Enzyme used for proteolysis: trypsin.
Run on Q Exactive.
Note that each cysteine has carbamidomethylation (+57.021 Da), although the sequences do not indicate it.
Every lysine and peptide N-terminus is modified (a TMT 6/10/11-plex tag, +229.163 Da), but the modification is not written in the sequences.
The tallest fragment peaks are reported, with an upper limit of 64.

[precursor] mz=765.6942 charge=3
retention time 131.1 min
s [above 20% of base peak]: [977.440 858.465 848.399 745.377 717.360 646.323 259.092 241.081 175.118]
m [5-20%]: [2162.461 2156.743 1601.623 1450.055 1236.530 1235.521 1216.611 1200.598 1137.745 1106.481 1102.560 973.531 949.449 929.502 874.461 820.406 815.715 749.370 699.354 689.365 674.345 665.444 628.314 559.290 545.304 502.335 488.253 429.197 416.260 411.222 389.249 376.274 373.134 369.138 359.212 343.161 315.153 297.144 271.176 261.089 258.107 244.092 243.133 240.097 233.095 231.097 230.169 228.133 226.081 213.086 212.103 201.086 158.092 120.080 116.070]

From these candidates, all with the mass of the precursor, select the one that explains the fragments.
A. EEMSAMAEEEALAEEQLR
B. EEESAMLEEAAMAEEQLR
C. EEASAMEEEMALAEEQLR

(C)
Matched ions (b and y): 9 for A, 7 for B and 16 for C.

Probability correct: 99%
Matched peaks: {"175.118": "y1", "416.260": "y3", "545.304": "y4", "674.345": "y5", "745.377": "y6", "858.465": "y7", "929.502": "y8", "359.212": "b1", "488.253": "b2", "559.290": "b3", "646.323": "b4", "717.360": "b5", "848.399": "b6", "977.440": "b7", "1106.481": "b8", "1235.521": "b9", "158.092": "y1-NH3", "271.176": "y2-NH3", "628.314": "b4-H2O", "699.354": "b5-H2O", "689.365": "a5", "820.406": "a6", "949.449": "a7", "201.086": "EA internal", "231.097": "EE-CO internal", "233.095": "ME-CO internal", "240.097": "EQ-H2O internal", "241.081": "EE-H2O internal", "258.107": "EQ internal", "259.092": "EE internal", "261.089": "ME internal", "230.169": "tag ion", "1236.530": "b9+i"}